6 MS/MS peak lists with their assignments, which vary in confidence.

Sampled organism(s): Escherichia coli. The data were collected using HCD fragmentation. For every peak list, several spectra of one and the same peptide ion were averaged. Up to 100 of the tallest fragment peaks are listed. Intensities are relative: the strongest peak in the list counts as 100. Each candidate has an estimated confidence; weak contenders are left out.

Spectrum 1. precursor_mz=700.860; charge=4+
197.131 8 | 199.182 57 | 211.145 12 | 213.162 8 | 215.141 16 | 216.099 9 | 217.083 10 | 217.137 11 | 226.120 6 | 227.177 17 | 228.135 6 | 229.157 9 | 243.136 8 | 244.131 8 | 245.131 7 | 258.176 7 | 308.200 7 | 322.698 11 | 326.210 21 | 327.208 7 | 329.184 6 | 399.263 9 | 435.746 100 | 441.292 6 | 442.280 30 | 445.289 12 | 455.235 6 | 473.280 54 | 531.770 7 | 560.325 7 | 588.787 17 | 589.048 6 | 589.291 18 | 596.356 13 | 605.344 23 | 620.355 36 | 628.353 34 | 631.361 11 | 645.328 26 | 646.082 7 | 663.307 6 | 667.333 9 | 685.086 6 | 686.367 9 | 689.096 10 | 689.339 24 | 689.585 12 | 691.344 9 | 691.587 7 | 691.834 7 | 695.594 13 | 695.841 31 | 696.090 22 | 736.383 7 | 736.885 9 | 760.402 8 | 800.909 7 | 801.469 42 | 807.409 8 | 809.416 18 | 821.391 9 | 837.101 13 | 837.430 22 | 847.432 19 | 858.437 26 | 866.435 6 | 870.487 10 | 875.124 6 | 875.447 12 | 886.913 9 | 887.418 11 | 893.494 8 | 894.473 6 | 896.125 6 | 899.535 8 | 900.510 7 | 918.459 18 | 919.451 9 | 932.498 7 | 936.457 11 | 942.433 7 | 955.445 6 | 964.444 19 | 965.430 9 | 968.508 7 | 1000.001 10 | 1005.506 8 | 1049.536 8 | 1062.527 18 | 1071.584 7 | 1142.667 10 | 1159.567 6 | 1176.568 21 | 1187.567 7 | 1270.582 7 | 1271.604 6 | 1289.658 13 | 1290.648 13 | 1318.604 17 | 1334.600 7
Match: IIM(ox)EYLDERF(deam)PHPPLMPVYPVAR [leaning, 70%]; alternatively IIMEYLDERF(deam)PHPPLM(ox)PVYPVAR [doubtful, 10%]
Ion assignments (best match): a(2) = 199.182, b(2) = 227.177, y(4) = 442.280, y(5) = 605.344, y(11) 2+ = 620.355, b(16) 3+ = 667.333, y(7) = 801.469, b(13)-NH3 2+ = 821.391

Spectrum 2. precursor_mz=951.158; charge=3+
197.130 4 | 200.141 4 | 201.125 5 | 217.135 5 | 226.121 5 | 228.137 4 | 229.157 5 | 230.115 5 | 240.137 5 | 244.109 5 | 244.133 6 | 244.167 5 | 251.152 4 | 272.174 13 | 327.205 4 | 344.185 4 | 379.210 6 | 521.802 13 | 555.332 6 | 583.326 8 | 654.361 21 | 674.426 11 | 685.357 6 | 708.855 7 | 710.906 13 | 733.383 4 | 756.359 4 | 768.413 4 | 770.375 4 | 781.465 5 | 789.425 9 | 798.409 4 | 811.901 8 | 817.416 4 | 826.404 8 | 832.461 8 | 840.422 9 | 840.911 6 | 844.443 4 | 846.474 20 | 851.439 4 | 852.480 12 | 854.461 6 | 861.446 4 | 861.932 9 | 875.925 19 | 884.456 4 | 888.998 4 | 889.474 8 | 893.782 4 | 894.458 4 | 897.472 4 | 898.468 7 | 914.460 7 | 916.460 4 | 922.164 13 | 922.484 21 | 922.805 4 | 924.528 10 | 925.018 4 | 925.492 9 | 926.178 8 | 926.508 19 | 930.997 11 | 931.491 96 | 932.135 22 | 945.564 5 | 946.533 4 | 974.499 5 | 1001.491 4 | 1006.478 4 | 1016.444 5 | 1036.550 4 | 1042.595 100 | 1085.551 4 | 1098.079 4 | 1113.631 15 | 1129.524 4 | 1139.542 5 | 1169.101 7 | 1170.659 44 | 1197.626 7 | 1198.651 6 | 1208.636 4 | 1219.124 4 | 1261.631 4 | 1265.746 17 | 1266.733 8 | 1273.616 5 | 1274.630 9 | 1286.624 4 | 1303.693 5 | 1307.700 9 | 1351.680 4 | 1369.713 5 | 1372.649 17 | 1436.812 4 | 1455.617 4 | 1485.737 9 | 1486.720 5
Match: CGEVGWLVC(cam)AIKDIHGAPVGDTLTLAR [confident, 99%]
Ion assignments: int(GAP) = 226.121, int(IHGA) = 379.210, y(10) 2+ = 521.802, y(13) 2+ = 654.361, y(6) = 674.426, y(14) 2+ = 710.906, y(15) 2+ = 768.413, b(8)-H2O = 826.404, y(16) 2+ = 832.461, y(8) = 846.474, y(17) 2+ = 888.998, y(18) 2+ = 924.528, y(18) 2+ isotope = 925.018, y(10) = 1042.595, y(11) = 1113.631, y(12) = 1170.659, b(25) 2+ = 1303.693, y(13) = 1307.700

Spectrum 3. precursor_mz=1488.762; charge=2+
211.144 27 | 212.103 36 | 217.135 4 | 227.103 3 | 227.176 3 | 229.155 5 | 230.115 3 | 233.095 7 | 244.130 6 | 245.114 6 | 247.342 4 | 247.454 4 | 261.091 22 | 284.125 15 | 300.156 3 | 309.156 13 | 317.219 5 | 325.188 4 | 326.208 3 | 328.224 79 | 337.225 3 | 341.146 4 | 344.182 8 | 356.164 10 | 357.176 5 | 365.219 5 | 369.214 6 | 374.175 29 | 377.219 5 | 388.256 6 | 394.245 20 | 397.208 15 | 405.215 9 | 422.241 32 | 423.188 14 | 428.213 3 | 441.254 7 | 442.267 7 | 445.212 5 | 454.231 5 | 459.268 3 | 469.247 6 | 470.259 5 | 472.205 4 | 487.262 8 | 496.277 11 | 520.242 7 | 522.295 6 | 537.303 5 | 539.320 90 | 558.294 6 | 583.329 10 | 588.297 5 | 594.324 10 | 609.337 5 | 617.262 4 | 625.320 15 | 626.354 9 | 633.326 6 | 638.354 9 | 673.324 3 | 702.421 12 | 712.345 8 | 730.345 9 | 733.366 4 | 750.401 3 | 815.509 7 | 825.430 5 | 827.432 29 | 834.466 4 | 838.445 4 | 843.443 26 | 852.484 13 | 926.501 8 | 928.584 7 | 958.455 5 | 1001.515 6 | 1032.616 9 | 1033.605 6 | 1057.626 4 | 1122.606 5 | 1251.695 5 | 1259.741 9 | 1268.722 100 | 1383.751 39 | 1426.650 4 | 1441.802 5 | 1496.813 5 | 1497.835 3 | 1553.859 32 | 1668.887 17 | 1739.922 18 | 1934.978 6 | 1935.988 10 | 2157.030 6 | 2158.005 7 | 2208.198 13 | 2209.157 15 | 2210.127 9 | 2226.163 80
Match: (mmts)-LQQYREM(ox)LIADGIDPNELLNSLAAVK [fairly confident, 90%]
Ion assignments: y(2)-NH3 = 229.155, int(IAD) = 300.156, y(3) = 317.219, int(PNE) = 341.146, int(NEL) = 357.176, y(4) = 388.256, int(PNEL) = 454.231, int(NELL) = 470.259, y(7) = 702.421, y(9) = 928.584, y(10) = 1057.626, y(12)-NH3 = 1251.695, y(12) = 1268.722, y(13) = 1383.751, y(15) = 1553.859, y(16) = 1668.887, y(17) = 1739.922

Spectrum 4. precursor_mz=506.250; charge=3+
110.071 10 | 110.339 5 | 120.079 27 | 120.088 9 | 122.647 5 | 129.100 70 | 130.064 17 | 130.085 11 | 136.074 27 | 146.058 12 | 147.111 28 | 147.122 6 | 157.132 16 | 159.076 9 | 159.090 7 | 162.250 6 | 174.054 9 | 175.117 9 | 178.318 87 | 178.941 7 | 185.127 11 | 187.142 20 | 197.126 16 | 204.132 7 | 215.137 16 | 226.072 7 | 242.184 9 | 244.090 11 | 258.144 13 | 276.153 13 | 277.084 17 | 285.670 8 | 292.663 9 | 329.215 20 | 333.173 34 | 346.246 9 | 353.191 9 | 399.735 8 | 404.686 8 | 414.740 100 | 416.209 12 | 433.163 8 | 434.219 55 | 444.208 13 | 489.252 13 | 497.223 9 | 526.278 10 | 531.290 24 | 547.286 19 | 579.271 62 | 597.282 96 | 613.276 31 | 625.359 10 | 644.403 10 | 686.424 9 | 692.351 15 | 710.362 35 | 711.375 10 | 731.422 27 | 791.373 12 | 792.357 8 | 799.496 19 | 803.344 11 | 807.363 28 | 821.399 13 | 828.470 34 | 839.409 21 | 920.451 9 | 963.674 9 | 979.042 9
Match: KISW(ox)M(ox)EIYTGEK [confident, 99%]
Ion assignments: y(1)-H2O = 129.100, y(1)-NH3 = 130.085, Imm-Y = 136.074, y(1) = 147.111, int(TG) = 159.076, Imm-W = 159.090, b(2) = 242.184, y(2)-H2O = 258.144, y(2) = 276.153, int(M(ox)E) = 277.084, b(3) = 329.215, y(3) = 333.173, y(4)-H2O = 416.209, y(4) = 434.219, b(4) = 531.290, y(5)-H2O = 579.271, y(5) = 597.282, y(6)-H2O = 692.351, y(6) = 710.362, y(6) isotope = 711.375, b(6) = 807.363, y(7)-H2O = 821.399, y(7) = 839.409, b(7) = 920.451

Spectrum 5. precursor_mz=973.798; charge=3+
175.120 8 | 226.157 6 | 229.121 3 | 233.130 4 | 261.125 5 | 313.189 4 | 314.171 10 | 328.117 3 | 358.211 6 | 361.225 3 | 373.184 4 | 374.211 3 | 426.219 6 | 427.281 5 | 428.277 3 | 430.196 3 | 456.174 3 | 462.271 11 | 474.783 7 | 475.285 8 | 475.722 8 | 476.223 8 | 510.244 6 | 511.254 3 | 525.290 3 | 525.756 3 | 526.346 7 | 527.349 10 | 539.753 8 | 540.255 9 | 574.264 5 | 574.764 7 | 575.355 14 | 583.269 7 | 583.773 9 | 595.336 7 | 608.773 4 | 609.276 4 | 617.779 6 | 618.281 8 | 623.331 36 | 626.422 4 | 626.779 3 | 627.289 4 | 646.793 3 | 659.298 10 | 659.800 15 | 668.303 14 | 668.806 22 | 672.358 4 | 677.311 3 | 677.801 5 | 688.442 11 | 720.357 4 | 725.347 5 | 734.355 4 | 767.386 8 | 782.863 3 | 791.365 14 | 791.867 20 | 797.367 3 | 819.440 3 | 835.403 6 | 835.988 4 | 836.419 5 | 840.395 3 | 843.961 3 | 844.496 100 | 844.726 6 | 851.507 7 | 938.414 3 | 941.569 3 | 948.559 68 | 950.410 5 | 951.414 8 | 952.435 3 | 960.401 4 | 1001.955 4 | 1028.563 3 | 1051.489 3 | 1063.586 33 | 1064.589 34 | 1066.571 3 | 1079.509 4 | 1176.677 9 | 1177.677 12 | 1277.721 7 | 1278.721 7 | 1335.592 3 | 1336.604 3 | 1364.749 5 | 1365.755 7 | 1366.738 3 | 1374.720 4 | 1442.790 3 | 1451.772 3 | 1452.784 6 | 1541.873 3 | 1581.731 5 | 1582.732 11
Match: GADM(ox)SERHLPDDQSSTIDPYLITSVR [fairly confident, 85%]
Ion assignments: y(1) = 175.120, int(PDD) = 328.117, y(3) = 361.225, int(SER) = 373.184, int(PYL) = 374.211, int(PDDQ) = 456.174, y(4) = 462.271, y(8) 2+ = 474.783, y(8) 2+ isotope = 475.285, int(SERH) = 510.244, int(SERH) isotope = 511.254, y(5) = 575.355, y(6) = 688.442, y(7) = 851.507, y(8) = 948.559, y(9) = 1063.586, y(9) isotope = 1064.589, y(10) = 1176.677, y(10) isotope = 1177.677, y(11) = 1277.721, y(11) isotope = 1278.721, y(12) = 1364.749, y(12) isotope = 1365.755, y(12) 2nd isotope = 1366.738

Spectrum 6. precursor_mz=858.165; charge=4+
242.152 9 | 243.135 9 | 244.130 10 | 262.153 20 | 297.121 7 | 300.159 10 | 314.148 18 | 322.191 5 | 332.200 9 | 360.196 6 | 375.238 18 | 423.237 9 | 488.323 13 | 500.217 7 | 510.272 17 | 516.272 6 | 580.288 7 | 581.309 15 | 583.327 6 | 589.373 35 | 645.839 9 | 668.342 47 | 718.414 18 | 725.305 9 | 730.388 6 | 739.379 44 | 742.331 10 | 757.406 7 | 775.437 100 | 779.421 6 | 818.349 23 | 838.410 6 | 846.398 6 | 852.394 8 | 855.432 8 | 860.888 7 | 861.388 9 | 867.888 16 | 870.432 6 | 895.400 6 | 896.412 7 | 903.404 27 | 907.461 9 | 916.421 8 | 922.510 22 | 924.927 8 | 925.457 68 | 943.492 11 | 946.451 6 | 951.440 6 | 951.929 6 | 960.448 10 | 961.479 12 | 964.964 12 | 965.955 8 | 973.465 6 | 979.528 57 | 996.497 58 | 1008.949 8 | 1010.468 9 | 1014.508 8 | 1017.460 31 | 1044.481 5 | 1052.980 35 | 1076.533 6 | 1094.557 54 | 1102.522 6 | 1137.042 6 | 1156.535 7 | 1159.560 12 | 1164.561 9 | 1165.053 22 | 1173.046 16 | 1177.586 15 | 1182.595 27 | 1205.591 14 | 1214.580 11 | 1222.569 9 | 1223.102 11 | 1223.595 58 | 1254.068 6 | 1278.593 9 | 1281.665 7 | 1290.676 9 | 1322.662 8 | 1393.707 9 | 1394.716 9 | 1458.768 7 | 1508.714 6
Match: (bio)-QGELEIQVGDEVDVALDAVEDGFGETLLSR [fairly confident, 90%]
Ion assignments: y(2) = 262.153, int(GEL) = 300.159, y(3) = 375.238, y(4) = 488.323, y(5) = 589.373, y(6) = 718.414, y(7) = 775.437, y(16)-NH3 2+ = 838.410, y(8) = 922.510, y(9) = 979.528, y(10) = 1094.557, y(11)-H2O = 1205.591, y(11) = 1223.595, y(12) = 1322.662, y(13) = 1393.707, y(13) isotope = 1394.716